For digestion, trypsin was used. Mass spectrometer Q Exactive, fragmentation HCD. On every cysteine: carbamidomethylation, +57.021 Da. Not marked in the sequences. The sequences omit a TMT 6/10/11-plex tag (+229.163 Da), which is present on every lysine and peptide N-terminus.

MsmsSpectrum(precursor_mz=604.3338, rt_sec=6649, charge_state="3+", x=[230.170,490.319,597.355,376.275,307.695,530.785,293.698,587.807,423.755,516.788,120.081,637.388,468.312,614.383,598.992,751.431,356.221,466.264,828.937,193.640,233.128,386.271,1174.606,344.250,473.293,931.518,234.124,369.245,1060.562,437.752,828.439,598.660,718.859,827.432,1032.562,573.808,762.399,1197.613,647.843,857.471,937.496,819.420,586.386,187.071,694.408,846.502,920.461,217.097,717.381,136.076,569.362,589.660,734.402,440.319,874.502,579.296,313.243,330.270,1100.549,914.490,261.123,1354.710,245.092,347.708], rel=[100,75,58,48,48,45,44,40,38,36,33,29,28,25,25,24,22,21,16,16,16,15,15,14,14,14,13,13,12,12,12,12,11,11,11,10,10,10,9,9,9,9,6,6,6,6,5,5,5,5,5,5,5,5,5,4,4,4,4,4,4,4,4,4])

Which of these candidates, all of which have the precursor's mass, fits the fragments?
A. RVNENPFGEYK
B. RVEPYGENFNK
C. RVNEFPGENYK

Answer: B

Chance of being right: 99%
Marked peaks: cleaved tag at 230.170, y2 at 490.319, b3-17 at 597.355, y1 at 376.275, b3^2 at 307.695, b7^2 at 530.785, b8^2 at 587.807, immonium F at 120.081, y3 at 637.388, b2-17 at 468.312, b3 at 614.383, parent-17^3 isotope at 598.992, y4 at 751.431, b4^2 at 356.221, b6^2 at 466.264, b1^2 at 193.640, PY-28 internal at 233.128, b1 at 386.271, b8 at 1174.606, y2-17 at 473.293, b6 at 931.518, b7 at 1060.562, b5^2 at 437.752, parent-17^3 at 598.660, a7 at 1032.562, y8 at 1197.613, b5-17 at 857.471, y6 at 937.496, a3 at 586.386, GE internal at 187.071, b4-17 at 694.408, a5 at 846.502, y6-17 at 920.461, immonium Y at 136.076, y4-17 at 734.402, b5 at 874.502, b8-17^2 at 579.296, y7 at 1100.549, b6-17 at 914.490, PY internal at 261.123, b4-17^2 at 347.708